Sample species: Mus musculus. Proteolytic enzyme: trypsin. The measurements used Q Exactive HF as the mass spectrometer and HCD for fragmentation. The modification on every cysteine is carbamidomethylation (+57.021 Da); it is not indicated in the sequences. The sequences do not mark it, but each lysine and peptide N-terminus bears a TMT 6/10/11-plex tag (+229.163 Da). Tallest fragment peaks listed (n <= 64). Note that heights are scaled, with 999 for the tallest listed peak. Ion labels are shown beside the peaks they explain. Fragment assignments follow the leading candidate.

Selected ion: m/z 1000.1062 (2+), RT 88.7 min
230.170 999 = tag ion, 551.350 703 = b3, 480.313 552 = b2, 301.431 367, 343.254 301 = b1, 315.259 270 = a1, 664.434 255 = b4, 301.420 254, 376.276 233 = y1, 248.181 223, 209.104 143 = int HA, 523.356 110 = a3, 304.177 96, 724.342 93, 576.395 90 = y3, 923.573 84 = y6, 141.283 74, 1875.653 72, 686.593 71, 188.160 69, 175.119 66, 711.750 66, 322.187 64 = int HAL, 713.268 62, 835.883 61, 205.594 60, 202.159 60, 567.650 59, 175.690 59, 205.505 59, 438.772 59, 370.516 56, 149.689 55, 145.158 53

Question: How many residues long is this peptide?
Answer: Residues: 14.

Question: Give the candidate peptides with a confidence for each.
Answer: IHALPESVSIFSLK
Reliability: very strong, 99%

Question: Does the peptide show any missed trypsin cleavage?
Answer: Zero missed sites.